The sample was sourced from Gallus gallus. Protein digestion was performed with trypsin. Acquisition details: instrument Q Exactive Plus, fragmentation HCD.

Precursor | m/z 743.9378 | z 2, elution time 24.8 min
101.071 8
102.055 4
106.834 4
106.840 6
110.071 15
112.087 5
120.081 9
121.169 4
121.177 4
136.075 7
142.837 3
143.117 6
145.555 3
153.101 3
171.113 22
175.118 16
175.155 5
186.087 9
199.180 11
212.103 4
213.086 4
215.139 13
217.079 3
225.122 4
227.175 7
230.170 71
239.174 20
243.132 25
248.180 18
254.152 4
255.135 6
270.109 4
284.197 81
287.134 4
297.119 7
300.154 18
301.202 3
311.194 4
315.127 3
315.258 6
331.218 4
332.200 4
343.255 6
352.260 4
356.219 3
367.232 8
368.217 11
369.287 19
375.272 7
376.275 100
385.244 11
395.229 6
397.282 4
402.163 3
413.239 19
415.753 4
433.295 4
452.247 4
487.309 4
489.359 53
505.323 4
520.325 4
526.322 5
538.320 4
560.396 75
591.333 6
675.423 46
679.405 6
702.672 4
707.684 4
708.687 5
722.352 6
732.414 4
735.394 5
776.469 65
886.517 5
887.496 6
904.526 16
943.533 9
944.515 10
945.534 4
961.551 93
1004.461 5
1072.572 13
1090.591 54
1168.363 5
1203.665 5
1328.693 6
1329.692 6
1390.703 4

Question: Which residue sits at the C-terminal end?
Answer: Lysine (K)

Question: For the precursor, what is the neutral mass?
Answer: By the relation M = (m/z − 1.00728) × 2, M is 1485.861 Da.

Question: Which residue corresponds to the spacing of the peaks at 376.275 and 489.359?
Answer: Between the peaks lies a gap of 113.084, matching leucine or isoleucine (L/I), for which the residue mass is 113.084.

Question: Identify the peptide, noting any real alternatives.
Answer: LGLLEGQTDALK[+229.1629], very high, 99%

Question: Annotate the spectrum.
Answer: 101.071: immonium Q; 102.055: immonium E; 143.117: a2; 153.101: b2-H2O; 171.113: b2; 186.087: internal-GQ; 199.180: internal-LL-CO; 215.139: internal-LE-CO; 225.122: internal-LE-H2O; 227.175: internal-LL; 230.170: intact tag; 243.132: internal-LE; 284.197: b3; 287.134: internal-GQT; 297.119: internal-EGQ-H2O; 300.154: internal-LEG; 315.127: internal-EGQ; 356.219: internal-LLE; 369.287: a4; 376.275: y1; 397.282: b4; 402.163: internal-GQTD; 413.239: internal-GLLE; 489.359: y2; 526.322: b5; 560.396: y3; 675.423: y4; 776.469: y5; 886.517: y6-H2O; 887.496: y6-NH3; 904.526: y6; 943.533: y7-H2O; 944.515: y7-NH3; 961.551: y7; 1072.572: y8-H2O; 1090.591: y8

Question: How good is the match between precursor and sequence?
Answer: Taking 743.9376 as the calculated m/z, the error equals +0.3 ppm.

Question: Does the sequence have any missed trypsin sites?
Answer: Zero.

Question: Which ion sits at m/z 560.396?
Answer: m/z 560.396 is identified as y3, representing the last 3 residues (ALK), charge 1+.